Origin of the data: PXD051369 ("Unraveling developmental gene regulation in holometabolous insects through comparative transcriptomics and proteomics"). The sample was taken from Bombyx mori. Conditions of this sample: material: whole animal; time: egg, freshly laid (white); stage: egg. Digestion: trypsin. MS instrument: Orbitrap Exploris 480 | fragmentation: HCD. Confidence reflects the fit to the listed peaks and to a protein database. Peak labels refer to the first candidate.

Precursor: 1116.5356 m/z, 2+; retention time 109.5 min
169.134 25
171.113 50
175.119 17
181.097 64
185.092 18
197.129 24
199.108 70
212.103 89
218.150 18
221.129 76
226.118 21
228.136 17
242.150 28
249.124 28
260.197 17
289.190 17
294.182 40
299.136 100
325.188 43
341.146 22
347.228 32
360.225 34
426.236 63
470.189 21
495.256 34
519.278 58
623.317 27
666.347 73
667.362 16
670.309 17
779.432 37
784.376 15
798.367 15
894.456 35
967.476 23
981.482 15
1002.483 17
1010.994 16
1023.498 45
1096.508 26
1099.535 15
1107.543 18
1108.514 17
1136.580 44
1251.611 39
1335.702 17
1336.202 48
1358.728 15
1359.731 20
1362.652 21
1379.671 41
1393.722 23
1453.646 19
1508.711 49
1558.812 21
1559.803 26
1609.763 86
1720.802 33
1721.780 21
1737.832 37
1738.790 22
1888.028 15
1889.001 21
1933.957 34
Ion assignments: {"260.197": "y(2) +LK", "347.228": "y(3) +S", "519.278": "y(5) +GD", "666.347": "y(6) +F", "779.432": "y(7) +I", "894.456": "y(8) +D", "1023.498": "y(9) +E", "1136.580": "y(10) +I", "1251.611": "y(11) +D", "1379.671": "y(12) +Q", "1508.711": "y(13) +E", "1609.763": "y(14) +T", "1737.832": "y(15) +Q", "1933.957": "y(17) +PV", "967.476": "y(17)(2+)", "1010.994": "y(18)(2+) +S", "212.103": "b(2) +PN", "299.136": "b(3) +S", "495.256": "b(5) +PV", "623.317": "b(6) +Q", "1453.646": "b(13)", "1362.652": "y(12)-NH3", "1720.802": "y(15)-NH3", "1002.483": "y(18)-NH3(2+)", "1107.543": "precursor-H2O(2+)", "169.134": "PV-CO internal", "185.092": "SP internal", "197.129": "PV internal", "228.136": "VQ internal", "325.188": "PVQ internal", "426.236": "PVQT internal"}
Putative peptide: PNSPVQTEQDIEDIFGDSLK
Conf.: 0.99
Molecular formula: C96H150N24O37
Calculated monoisotopic mass: 2231.0594 Da
Explained intensity: 58%
Taxon: Bombyx mori
Termini: one end was not made by the enzyme
Order taken from the database: P1-N2, P4-V5, G16-D17, L19-K20